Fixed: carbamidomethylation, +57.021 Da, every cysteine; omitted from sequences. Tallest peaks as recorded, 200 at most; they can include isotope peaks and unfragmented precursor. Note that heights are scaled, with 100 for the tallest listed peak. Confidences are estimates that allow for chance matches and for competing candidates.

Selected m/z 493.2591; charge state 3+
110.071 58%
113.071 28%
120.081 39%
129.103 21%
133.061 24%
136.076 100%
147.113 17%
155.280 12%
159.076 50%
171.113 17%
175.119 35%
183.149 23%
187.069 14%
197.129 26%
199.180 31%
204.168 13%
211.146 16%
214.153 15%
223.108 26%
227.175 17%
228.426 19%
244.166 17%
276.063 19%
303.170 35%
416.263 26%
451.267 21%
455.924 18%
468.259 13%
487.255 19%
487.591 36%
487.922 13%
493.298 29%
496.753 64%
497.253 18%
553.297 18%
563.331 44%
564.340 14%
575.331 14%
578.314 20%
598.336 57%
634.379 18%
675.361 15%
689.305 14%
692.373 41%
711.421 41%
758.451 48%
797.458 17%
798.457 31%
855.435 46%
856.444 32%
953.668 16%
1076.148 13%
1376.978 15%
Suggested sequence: QLMLHYEFLQR (99%)
PTMs: none | Calculated mass: 1476.7548 Da | Intensity explained: 40% | Backbone bonds with an ion: 8 of 10 | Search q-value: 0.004 | Taxon: Rattus norvegicus | Observed mass: 1476.755 Da | Order taken from the database: L2-M3, L9-Q10
Interpreted peaks: [(175.119, "y1"), (416.263, "y3"), (563.331, "y4"), (692.373, "y5"), (855.435, "y6"), (496.753, "y7++"), (553.297, "y8++"), (675.361, "y10++"), (214.153, "a2"), (487.255, "prec-H2O+++"), (110.071, "immonium H"), (120.081, "immonium F"), (136.076, "immonium Y"), (497.253, "y7++ isotope"), (856.444, "y6 isotope")]

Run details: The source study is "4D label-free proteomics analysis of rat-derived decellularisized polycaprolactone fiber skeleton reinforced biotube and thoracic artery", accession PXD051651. The sample analysed here came from Rattus norvegicus. Recorded for this sample: material: decellularized polycaprolactone fiber reinforced biotube. The proteins underwent trypsin digestion. The spectra come from Orbitrap Fusion, and fragmentation was by HCD.